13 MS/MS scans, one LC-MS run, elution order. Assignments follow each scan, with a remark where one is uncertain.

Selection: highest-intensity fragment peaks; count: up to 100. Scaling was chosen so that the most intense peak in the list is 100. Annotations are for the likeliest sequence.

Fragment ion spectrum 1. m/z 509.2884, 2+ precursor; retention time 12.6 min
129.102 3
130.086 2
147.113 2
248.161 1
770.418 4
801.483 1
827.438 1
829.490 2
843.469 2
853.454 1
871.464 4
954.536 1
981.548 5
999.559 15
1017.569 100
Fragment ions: y1 = 147.113; y2 = 248.161; y8 = 829.490; b8 = 770.418; b9 = 871.464; y1-18 = 129.102; y1-17 = 130.086; b9-18 = 853.454; a9 = 843.469; precursor = 1017.569
Candidate: STGRPLGTTK
Match confidence: 0.90

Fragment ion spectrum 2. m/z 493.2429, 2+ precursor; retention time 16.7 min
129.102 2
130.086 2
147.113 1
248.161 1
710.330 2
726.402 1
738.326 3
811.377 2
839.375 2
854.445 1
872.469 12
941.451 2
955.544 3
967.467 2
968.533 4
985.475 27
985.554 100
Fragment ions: y1 = 147.113; y2 = 248.161; b6 = 738.326; b7 = 839.375; y1-18 = 129.102; y1-17 = 130.086; a6 = 710.330; a7 = 811.377; precursor = 985.475
Candidate: TYREGMTK
Match confidence: 0.90

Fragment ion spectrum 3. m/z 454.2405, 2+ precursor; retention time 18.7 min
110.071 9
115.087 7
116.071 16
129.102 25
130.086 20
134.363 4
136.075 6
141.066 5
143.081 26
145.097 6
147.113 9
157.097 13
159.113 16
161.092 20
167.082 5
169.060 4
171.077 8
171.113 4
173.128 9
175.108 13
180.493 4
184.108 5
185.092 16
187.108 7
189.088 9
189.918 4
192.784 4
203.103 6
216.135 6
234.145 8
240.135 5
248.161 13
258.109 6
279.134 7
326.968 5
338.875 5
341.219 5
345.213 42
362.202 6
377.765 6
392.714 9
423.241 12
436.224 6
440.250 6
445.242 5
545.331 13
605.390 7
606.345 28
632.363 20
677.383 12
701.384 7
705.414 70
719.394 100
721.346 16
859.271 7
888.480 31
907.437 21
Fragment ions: y1 = 147.113; y2 = 248.161; y3 = 345.213; y5 = 545.331; y6 = 632.363; y7 = 719.394; b2 = 189.088; y1-18 = 129.102; y1-17 = 130.086; y7-18 = 701.384; b2-18 = 171.077; b3-18 = 258.109; a2 = 161.092
Candidate: TSSSLSPTK
Match confidence: 0.99

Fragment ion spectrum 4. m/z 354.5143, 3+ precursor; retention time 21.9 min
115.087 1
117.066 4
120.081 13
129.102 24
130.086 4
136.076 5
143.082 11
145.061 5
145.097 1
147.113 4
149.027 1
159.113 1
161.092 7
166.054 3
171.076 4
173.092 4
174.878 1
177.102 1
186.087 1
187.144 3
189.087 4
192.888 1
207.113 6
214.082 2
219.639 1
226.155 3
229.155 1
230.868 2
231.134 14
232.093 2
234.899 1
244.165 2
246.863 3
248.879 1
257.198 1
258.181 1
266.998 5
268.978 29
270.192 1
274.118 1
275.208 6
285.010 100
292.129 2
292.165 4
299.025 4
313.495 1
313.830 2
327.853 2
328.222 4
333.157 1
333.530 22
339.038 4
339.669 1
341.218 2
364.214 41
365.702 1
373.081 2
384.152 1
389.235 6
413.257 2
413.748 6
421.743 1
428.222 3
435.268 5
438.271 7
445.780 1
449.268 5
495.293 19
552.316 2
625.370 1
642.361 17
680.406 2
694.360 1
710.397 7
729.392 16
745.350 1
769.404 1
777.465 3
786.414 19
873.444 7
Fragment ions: y1 = 147.113; y2 = 275.208; y3 = 438.271; y3^2+ = 219.639; y4 = 495.293; y5 = 642.361; y6 = 729.392; y7 = 786.414; y8 = 873.444; b2 = 189.087; y1-18 = 129.102; y1-17 = 130.086; y2-18 = 257.198; y2-17 = 258.181; y8-18^2+ = 428.222; b2-18 = 171.076; a2 = 161.092; internal SGS-18 = 214.082; internal SGS = 232.093; internal GSF-18 = 274.118; internal GSF = 292.129; Imm-F = 120.081; Imm-Y = 136.076
Candidate: STSGSFGYKK
Match confidence: 0.99
Probable co-eluting peptide: ATLPKNPPPK [z=3] - b2 = 173.092; y2 = 244.165; y3 = 341.218; y5 = 552.316; b6 = 625.370; y6 = 680.406; y7 = 777.465

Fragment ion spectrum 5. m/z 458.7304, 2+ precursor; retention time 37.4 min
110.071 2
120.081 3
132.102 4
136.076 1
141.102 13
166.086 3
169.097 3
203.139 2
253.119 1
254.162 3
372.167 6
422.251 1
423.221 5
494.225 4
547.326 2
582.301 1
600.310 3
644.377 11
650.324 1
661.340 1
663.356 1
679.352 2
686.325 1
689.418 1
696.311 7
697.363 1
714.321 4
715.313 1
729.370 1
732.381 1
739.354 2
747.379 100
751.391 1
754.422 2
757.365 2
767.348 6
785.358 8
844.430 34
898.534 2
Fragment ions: y1 = 132.102; y2 = 203.139; b3 = 372.167; b7 = 714.321; b8 = 785.358; b7-18 = 696.311; b8-18 = 767.348; a7 = 686.325; a8 = 757.365; Imm-H = 110.071; Imm-Y = 136.076
Candidate: YAHPSGTAL
Match confidence: 0.90
Probable co-eluting peptide: APPRPGSSF [z=2] - y1 = 166.086; b2 = 169.097; y2 = 253.119; b4 = 422.251; y5 = 494.225; y6 = 650.324; b7 = 663.356; y7 = 747.379; y8 = 844.430

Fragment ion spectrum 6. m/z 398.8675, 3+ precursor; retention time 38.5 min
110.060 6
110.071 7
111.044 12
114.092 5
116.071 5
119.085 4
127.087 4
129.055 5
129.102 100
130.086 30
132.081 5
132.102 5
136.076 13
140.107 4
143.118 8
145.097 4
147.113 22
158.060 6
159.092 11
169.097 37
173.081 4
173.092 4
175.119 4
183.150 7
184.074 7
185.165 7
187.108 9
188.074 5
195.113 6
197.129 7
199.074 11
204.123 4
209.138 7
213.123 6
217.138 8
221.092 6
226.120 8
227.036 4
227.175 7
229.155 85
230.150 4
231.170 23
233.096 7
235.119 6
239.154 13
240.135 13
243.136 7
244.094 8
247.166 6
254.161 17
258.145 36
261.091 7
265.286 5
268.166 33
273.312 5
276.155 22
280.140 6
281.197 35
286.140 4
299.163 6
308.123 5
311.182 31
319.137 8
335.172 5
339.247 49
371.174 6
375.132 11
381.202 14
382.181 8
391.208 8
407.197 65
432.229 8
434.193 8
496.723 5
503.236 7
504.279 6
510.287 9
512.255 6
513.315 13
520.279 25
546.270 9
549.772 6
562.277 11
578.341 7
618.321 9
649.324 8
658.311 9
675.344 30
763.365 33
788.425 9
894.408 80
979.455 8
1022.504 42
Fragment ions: y1 = 147.113; y2 = 276.155; y3 = 407.197; y4 = 520.279; y5 = 649.324; y6 = 763.365; y6^2+ = 382.181; y7 = 894.408; y8 = 1022.504; y9^2+ = 562.277; b2 = 173.092; b4 = 432.229; b5 = 546.270; y1-18 = 129.102; y1-17 = 130.086; y2-18 = 258.145; y8-17^2+ = 503.236; a2 = 145.097; internal MNE = 375.132
Candidate: ATKMNELMEK
Match confidence: 0.99

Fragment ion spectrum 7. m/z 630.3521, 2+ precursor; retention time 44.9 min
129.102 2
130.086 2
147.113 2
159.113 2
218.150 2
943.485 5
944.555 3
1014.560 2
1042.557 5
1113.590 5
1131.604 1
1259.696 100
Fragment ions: y1 = 147.113; y2 = 218.150; y8 = 944.555; b8 = 943.485; b9 = 1042.557; b10 = 1113.590; y1-18 = 129.102; y1-17 = 130.086; a2 = 159.113; a9 = 1014.560; precursor = 1259.696
Candidate: SVEERITQVAK
Match confidence: 0.90

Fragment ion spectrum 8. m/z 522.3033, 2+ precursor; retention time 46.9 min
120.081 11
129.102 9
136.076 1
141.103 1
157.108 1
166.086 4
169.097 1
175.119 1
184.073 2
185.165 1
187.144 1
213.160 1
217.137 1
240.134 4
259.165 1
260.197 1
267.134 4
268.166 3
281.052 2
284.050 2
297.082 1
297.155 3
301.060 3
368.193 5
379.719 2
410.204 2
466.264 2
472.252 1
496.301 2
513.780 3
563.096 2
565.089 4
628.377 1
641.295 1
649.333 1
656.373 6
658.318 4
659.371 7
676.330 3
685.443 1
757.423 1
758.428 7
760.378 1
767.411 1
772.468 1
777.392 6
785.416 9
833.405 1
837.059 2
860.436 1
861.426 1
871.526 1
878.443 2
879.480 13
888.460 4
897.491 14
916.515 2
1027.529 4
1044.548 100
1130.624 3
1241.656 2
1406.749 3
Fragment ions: y1 = 175.119; y4 = 496.301; y5 = 659.371; y6 = 758.428; y6^2+ = 379.719; y7 = 871.526; y1-18 = 157.108; b3-18 = 268.166; Imm-Y = 136.076
Candidate: ATIVYHLAR
Match confidence: 0.90
Probable co-eluting peptide: APAQPPSQTF [z=2] - y1 = 166.086; b2 = 169.097; b3 = 240.134; y2 = 267.134; b4 = 368.193; b7 = 649.333; y6 = 676.330; b8 = 777.392; b9 = 878.443

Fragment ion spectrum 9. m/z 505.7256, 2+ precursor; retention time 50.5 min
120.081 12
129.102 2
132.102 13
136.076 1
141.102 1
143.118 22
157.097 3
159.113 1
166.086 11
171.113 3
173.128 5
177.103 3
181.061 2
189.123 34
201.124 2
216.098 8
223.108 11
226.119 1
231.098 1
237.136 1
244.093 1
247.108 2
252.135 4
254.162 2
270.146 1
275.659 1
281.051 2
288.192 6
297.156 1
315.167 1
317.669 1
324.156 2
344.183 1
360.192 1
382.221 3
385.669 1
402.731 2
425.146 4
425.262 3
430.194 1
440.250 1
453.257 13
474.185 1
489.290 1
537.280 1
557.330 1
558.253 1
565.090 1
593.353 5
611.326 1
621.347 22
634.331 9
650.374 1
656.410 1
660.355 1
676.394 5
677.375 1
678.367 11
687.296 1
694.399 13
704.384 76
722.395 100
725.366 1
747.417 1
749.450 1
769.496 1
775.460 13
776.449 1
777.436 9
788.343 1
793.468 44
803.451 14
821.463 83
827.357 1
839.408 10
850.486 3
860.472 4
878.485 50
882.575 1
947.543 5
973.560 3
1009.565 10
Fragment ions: y1 = 166.086; y2 = 223.108; y3 = 324.156; b2 = 216.098; b3 = 315.167; b4 = 430.194; b5 = 558.253; b6 = 687.296; b7 = 788.343; b3-18 = 297.156; b8-18 = 827.357; Imm-F = 120.081
Candidate: SQVDQETGF
Match confidence: 0.90
Probable co-eluting peptide: RPQAPATVGL [z=2] - y1 = 132.102; y2 = 189.123; b2 = 254.162; y3 = 288.192; b3 = 382.221; b4 = 453.257; y6 = 557.330; b6 = 621.347; b7 = 722.395; b8 = 821.463; b9 = 878.485

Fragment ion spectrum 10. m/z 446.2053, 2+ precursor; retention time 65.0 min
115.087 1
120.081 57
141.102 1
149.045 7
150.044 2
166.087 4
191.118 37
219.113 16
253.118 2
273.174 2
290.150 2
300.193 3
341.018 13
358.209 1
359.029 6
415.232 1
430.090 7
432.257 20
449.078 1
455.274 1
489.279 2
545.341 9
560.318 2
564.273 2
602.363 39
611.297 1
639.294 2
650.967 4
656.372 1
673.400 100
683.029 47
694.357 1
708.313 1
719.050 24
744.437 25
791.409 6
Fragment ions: y1 = 166.087; y2 = 253.118; b7 = 639.294; b8-18 = 708.313; a2 = 141.102; a7 = 611.297; Imm-F = 120.081
Candidate: APPNMGASF
Match confidence: 0.65
Also possible: FASWFSF, 0.05
The evidence is split between these peptides.
Probable co-eluting peptide: FAAGLGRSL [z=2] - b2 = 219.113; b3 = 290.150; y4 = 432.257; y5 = 545.341; y6 = 602.363; y7 = 673.400; y8 = 744.437

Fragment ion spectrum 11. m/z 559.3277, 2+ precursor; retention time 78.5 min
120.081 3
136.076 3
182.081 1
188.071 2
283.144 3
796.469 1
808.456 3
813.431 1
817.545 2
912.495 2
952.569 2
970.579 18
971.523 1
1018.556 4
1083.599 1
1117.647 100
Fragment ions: y6 = 817.545; b7 = 796.469; b8 = 952.569; precursor = 1117.647; Imm-F = 120.081
Candidate: GQDRILIRF
Match confidence: 0.90

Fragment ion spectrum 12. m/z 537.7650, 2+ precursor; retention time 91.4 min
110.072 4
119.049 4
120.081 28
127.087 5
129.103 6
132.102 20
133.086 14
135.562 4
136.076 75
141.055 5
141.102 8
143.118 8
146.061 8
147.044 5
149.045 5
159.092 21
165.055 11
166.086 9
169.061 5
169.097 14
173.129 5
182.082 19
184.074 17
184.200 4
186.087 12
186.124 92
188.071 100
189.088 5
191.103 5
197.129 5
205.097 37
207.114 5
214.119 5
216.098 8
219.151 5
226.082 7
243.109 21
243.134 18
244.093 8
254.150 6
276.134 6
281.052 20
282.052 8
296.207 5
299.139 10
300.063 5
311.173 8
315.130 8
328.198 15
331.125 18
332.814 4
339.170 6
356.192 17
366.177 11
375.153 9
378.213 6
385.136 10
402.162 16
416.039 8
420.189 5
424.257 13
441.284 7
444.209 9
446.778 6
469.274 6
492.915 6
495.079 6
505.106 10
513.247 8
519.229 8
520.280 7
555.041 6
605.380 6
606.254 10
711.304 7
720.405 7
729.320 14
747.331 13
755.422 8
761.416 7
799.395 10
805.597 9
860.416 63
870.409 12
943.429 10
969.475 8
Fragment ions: y1 = 205.097; y2 = 276.134; y5 = 606.254; b2 = 186.087; b3 = 243.109; b4 = 356.192; b5 = 469.274; b8 = 799.395; b2-17 = 169.061; b3-17 = 226.082; b4-17 = 339.170; a4 = 328.198; a5 = 441.284; Imm-W = 159.092
Candidate: GQGILSQDAW
Match confidence: 0.90

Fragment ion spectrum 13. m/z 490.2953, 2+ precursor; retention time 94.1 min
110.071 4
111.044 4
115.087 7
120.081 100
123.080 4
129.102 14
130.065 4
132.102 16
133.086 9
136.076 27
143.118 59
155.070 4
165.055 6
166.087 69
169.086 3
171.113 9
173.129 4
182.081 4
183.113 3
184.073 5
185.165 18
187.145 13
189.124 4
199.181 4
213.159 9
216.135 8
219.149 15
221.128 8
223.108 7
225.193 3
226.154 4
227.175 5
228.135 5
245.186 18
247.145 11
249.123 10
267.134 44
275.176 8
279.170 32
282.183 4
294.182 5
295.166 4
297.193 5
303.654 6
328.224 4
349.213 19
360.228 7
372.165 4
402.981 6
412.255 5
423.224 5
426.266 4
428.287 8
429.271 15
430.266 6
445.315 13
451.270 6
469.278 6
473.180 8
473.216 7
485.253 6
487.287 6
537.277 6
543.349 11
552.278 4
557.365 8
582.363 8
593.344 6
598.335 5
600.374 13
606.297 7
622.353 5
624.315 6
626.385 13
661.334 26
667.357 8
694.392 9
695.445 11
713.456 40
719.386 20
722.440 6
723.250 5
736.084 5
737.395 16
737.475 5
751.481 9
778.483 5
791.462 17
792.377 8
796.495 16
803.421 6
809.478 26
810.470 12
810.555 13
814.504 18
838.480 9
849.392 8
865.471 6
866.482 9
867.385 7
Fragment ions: y1 = 166.087; y2 = 267.134; y6 = 722.440; y7 = 809.478; b2 = 171.113; b5 = 487.287; b6 = 600.374; b7 = 713.456; b8 = 814.504; y2-18 = 249.123; y7-18 = 791.462; b5-18 = 469.278; b6-18 = 582.363; b7-18 = 695.445; b8-18 = 796.495; a2 = 143.118; internal TLL = 328.224; internal TLLT = 429.271; internal LSKT = 430.266; Imm-F = 120.081
Candidate: GLSKTLLTF
Match confidence: 0.99

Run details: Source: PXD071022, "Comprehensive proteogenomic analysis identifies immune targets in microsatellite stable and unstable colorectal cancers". The sample is from Homo sapiens. No enzymatic digestion preceded the measurement of these peptides. Data acquired on Orbitrap Ascend.